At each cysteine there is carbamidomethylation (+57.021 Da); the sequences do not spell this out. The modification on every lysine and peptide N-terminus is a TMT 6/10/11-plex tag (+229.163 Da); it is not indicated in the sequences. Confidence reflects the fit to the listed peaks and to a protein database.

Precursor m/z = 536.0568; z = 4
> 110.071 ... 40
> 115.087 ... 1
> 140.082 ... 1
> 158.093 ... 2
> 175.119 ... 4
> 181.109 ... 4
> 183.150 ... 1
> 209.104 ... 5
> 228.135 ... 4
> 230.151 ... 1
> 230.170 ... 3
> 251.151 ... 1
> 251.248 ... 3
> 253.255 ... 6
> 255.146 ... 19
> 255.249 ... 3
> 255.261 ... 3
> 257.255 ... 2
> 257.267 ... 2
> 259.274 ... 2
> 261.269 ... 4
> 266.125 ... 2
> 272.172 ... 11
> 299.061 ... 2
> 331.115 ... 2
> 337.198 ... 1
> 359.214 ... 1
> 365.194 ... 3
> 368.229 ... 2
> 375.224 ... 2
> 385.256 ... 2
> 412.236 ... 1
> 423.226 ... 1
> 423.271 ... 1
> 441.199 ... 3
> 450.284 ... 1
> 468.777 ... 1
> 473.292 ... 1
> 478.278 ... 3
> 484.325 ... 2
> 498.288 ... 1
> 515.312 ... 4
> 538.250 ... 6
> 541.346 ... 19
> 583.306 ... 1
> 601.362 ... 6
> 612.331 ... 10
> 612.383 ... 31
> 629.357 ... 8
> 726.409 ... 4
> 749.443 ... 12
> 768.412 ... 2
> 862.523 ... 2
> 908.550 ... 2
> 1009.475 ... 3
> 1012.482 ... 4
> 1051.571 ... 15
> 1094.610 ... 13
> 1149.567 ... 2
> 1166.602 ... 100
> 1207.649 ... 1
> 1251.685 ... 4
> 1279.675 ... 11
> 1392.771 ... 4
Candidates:
1. ERNPPIDDIIHAGVIPR, 0.99
PTMs: only the fixed ones; Molecular formula: C92[13C]4H158N27[15N]O27; Mass error: +1.2 ppm; Bonds covered: 16 of 16; From protein: Importin subunit alpha (MGAL_10B076265, A0A8B6CGX8); Location: 101-117; Precursor neutral mass: 2140.198 Da
Fragment assignments:
ion	m/z
b8	1166.60
immonium H	110.07
y6	612.38
y5	541.35
y2-NH3	255.15
b7	1051.57
y7	749.44
b9	1279.68
y2	272.17
b3-NH3	612.33
b3	629.36
internal PPIDD	538.25
a3	601.36
internal HA	209.10
b10	1392.77
b2	515.31
a9	1251.69
b4	726.41
y1	175.12
internal AGV	228.14
internal HA-CO	181.11
internal PIDD	441.20
internal HAGV	365.19
tag ion	230.17
b8-NH3	1149.57
y8	862.52
y3	385.26
y4	484.33
y1-NH3	158.09
y3-NH3	368.23
y7²⁺	375.22
internal HAG	266.13
b1	359.21
internal IH	251.15
internal PPID	423.23
b2-NH3	498.29
b5²⁺	412.24
b6²⁺	468.78

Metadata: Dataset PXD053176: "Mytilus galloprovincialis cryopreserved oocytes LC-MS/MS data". The sample analysed here came from Mytilus galloprovincialis. Sample details: material: oocytes; multiplexed conditions: seawater control, DMSO 1.5 M, ethylene glycol 1.5 M, each cryoprotectant with flash freezing or monitored slow freezing; fraction: 4. Proteins were cut into peptides with trypsin. The peptides were measured on LTQ Orbitrap Elite.